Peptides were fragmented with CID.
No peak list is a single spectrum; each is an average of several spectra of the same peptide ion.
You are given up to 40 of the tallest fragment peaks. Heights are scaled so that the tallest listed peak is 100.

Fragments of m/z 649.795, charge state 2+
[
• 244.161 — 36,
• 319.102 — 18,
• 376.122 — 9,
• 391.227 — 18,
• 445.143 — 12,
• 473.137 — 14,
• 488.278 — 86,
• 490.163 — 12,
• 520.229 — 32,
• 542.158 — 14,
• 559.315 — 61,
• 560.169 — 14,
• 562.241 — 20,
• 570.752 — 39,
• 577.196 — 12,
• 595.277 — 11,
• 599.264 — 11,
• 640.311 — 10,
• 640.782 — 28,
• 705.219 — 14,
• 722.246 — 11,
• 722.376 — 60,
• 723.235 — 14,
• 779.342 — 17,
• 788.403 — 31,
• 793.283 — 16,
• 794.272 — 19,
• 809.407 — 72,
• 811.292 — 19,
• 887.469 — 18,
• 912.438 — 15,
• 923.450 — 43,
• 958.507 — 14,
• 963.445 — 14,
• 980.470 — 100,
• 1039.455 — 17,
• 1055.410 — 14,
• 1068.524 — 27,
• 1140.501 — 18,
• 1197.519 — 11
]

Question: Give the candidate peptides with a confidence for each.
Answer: TGC[Carbamidomethyl]GNSYAPFPK, probability 0.99

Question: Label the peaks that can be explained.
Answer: 980.470 y9+, 488.278 y4+, 809.407 y7+, 559.315 y5+, 722.376 y6+, 923.450 y8+, 570.752 y10++, 244.161 y2+, 640.782 p-H2O++, 562.241 y10-NH3++, 794.272 b8-NH3+, 811.292 b8+, 319.102 b3+, 391.227 y3+, 1140.501 y10+, 793.283 b8-H2O+, 473.137 b5-NH3+, 560.169 b6-NH3+, 1055.410 b10+, 963.445 y9-NH3+, 723.235 b7-NH3+, 577.196 b6+, 490.163 b5+, 722.246 b7-H2O+, 599.264 y11++, 1197.519 y11+, 376.122 b4+